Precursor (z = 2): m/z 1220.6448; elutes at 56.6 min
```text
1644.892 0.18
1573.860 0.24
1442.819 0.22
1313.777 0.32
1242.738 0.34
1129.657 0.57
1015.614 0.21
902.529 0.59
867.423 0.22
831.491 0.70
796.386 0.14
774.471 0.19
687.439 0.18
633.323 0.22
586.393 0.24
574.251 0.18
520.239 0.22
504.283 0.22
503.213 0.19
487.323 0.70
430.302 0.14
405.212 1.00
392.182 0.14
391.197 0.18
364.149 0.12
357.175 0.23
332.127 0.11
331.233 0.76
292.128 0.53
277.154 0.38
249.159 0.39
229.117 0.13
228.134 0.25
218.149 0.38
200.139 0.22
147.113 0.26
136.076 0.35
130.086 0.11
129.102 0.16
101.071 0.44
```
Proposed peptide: LYQVEYAMEAINLAGSTVGVLAK (99%)
Chemical formula: C110H178N26O34S
Theoretical neutral mass: 2439.2719 Da
Mass error: +1.3 ppm
Intensity explained: 97%
Bonds covered: 21 of 22
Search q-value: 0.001
Protein: Proteasome subunit alpha type (PCOR1329_LOCUS57353, A0ABN9VFG5)
Position in protein: 18-40
Fragment annotation:
m/z 405.212: b3
m/z 331.233: y3
m/z 487.323: y5
m/z 831.491: y9
m/z 902.529: y10
m/z 1129.657: y12
m/z 292.128: int. YQ
m/z 101.071: imm Q
m/z 249.159: a2
m/z 218.149: y2
m/z 277.154: b2
m/z 136.076: imm Y
m/z 1242.738: y13
m/z 1313.777: y14
m/z 147.113: y1
m/z 228.134: int. QV
m/z 586.393: y6
m/z 1573.860: y16
m/z 357.175: int. QVE
m/z 504.283: b4
m/z 633.323: b5
m/z 867.423: b7
m/z 200.139: y2-H2O
m/z 1442.819: y15
m/z 520.239: int. YQVE
m/z 1015.614: y11
m/z 774.471: y8
m/z 391.197: int. YQV
m/z 1644.892: y17
m/z 687.439: y7
m/z 129.102: y1-H2O
m/z 392.182: int. VEY
m/z 430.302: y4
m/z 796.386: b6
m/z 229.117: int. VE
m/z 364.149: int. EYA
m/z 332.127: int. AME
m/z 130.086: y1-NH3

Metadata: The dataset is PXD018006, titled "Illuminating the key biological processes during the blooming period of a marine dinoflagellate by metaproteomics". The sample material stems from Prorocentrum donghaiense. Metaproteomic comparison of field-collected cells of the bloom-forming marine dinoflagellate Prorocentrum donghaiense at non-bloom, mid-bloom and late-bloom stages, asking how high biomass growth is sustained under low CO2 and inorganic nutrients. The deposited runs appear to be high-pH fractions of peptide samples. Conditions of this sample: material: cells (field phytoplankton); setting: coastal sea, dinoflagellate bloom area; extract: tryptic peptides, high-pH reversed-phase fraction. Digestion: trypsin. Run on Q Exactive HF, fragmented with HCD.